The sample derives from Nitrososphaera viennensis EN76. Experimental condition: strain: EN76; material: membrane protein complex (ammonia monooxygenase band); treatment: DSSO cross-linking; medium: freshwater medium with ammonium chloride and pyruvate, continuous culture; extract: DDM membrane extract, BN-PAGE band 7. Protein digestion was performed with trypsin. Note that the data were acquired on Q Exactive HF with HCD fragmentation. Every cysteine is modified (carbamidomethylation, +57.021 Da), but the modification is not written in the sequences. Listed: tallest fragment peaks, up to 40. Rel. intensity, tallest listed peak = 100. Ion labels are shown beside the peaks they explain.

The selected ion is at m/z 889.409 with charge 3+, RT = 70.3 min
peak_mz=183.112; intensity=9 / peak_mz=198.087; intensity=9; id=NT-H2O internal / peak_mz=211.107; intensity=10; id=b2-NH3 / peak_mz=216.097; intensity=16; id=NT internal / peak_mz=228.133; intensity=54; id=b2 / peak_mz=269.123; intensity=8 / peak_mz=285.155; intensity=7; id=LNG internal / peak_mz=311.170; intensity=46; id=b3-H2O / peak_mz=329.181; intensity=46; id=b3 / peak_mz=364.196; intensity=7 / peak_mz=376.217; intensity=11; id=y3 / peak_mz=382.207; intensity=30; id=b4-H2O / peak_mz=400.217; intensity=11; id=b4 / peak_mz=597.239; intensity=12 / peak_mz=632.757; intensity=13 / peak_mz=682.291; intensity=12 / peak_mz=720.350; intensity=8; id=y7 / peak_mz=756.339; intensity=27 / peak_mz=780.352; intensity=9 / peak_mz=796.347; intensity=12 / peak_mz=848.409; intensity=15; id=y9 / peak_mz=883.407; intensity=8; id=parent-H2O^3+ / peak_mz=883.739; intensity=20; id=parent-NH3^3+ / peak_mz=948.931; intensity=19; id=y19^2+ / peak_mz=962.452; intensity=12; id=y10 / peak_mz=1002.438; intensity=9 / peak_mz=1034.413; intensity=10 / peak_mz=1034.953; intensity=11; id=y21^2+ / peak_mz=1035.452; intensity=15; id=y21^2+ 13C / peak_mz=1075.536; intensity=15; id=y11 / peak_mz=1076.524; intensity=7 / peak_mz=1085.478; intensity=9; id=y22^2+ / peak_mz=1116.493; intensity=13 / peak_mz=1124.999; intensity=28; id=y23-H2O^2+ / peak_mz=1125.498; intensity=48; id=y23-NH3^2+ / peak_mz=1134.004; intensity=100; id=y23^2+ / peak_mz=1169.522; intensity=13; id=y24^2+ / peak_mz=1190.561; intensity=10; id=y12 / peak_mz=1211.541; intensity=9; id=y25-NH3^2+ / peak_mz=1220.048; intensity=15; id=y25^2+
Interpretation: INTAPTGDGVNDAVIDLNGASAADQTK plus a calcium ion in place of two protons (+37.947 Da), site not determined
Confidence: about even, 40%
Other contenders: anything else, about even, 60%
Measured neutral mass: 2665.205 Da